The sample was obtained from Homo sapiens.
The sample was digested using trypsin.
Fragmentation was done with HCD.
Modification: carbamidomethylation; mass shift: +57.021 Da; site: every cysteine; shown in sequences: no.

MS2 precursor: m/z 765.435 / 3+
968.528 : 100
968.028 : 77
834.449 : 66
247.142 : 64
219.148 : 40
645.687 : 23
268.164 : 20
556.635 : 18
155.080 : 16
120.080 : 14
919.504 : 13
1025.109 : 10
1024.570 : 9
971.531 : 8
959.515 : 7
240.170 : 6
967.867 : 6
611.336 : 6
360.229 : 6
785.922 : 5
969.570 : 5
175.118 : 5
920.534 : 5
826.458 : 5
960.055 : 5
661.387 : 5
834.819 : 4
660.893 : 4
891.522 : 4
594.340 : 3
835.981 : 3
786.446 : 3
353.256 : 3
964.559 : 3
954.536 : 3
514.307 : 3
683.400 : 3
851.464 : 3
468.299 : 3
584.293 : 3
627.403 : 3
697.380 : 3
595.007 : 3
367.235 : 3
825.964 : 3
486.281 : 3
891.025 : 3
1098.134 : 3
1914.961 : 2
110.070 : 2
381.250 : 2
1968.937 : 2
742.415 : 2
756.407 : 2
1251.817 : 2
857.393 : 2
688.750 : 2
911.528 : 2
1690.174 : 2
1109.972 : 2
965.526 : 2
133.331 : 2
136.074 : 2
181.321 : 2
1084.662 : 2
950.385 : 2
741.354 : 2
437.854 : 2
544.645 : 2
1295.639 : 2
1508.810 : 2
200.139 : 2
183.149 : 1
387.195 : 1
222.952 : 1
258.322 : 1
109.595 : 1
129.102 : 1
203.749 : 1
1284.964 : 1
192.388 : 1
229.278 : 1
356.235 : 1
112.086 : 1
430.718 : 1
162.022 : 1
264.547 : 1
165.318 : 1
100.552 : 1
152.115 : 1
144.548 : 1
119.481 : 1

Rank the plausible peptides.
VFLPGLPSYVHIPSYRPPVR
Est. probability: 99%

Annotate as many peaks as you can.
m/z 110.070: immonium H
m/z 112.086: immonium R-NH3
m/z 120.080: immonium F
m/z 136.074: immonium Y
m/z 155.080: int(PG)
m/z 175.118: y1+
m/z 219.148: a2+
m/z 247.142: b2+
m/z 268.164: int(LPG)
m/z 360.229: b3+
m/z 381.250: int(LPGL)
m/z 468.299: y4+
m/z 486.281: y8++
m/z 514.307: b5+
m/z 611.336: y10++
m/z 645.687: y17+++
m/z 660.893: y11++
m/z 742.415: y12++
m/z 785.922: y13++
m/z 834.449: y14++
m/z 919.504: y16++
m/z 959.515: y17-NH3++
m/z 968.028: y17++
m/z 968.528: y17++ 13C
m/z 971.531: y8+
m/z 1024.570: y18++